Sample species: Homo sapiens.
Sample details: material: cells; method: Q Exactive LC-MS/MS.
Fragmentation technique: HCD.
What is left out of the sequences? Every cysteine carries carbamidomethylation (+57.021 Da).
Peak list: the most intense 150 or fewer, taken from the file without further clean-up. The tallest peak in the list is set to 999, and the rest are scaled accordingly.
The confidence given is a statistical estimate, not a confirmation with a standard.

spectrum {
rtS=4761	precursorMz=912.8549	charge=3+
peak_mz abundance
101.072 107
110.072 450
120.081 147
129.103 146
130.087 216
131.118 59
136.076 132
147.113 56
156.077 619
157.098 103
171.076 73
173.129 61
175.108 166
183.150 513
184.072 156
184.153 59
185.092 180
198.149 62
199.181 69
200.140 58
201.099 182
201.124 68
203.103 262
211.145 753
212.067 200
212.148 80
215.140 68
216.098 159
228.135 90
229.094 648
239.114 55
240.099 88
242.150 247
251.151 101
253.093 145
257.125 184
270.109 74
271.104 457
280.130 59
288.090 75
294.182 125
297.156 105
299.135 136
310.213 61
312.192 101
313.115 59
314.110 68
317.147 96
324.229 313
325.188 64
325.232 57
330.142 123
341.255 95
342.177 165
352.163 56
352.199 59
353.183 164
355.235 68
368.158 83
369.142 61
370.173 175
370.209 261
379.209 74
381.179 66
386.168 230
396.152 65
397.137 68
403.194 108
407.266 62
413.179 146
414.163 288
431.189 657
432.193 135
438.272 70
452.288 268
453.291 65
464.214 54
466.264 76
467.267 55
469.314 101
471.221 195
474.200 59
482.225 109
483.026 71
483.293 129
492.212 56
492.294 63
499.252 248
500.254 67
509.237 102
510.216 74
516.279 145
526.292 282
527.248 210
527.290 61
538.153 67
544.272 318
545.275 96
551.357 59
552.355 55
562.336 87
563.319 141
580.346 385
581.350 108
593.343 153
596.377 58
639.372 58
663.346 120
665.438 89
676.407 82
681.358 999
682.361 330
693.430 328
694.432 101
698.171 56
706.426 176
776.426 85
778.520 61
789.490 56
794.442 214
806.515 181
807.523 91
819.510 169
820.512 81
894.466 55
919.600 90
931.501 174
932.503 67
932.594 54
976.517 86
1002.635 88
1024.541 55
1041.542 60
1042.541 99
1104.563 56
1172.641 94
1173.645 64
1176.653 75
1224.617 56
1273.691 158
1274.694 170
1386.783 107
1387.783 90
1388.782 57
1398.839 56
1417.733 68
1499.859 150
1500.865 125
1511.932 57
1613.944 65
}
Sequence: TTNNIPLLQQILLTLQHLPLTVDH at M+1
Estimated confidence: 0.90
Next best: none close
Modifications: none; Bond coverage: 15 of 23; Source protein: Serine/threonine-protein phosphatase 1 regulatory subunit 10 (PPP1R10, Q96QC0); Residues: 84-107; Protein's organism: Homo sapiens; Neutral mass: 2735.543 Da (M+1 peak)
Explained peaks: imm Q at 101.072 | imm H at 110.072 | y1 at 156.077 | a2 at 175.108 | b2-H2O at 185.092 | b2 at 203.103 | y2-H2O at 253.093 | y2 at 271.104 | int. PLT-H2O at 294.182 | b3-H2O at 299.135 | int. PLT at 312.192 | b3 at 317.147 | int. IPL at 324.229 | int. NIP at 325.188 | int. IPL M+1 at 325.232 | int. TNN at 330.142 | int. NNI at 342.177 | y3-H2O at 352.163 | int. LLQ at 355.235 | y3 at 370.173 | int. LQQ at 370.209 | int. LQH at 379.209 | a4 at 403.194 | b4-H2O at 413.179 | b4-NH3 at 414.163 | b4 at 431.189 | b4 M+1 at 432.193 | int. NIPL at 438.272 | int. PLLQ at 452.288 | int. PLLQ M+1 at 453.291 | y4 at 471.221 | int. LLQQ at 483.293 | int. LQHL at 492.294 | a5 at 516.279 | int. PLTVD at 526.292 | b5-NH3 at 527.248 | int. PLTVD M+1 at 527.290 | b5 at 544.272 | b5 M+1 at 545.275 | int. PLLQQ at 580.346 | int. PLLQQ M+1 at 581.350 | y6-H2O at 663.346 | y6 at 681.358 | y6 M+1 at 682.361 | int. PLLQQI at 693.430 | int. PLLQQI M+1 at 694.432 | y7-H2O at 776.426 | y7 at 794.442 | y8 at 931.501 | y8 M+1 at 932.503 | y9-H2O at 1041.542 | y9-NH3 at 1042.541 | y10 at 1172.641 | y10 M+1 at 1173.645 | y11 at 1273.691 | y11 M+1 at 1274.694 | y12 at 1386.783 | y12 M+1 at 1387.783 | y12 M+2 at 1388.782 | y13 at 1499.859 | y13 M+1 at 1500.865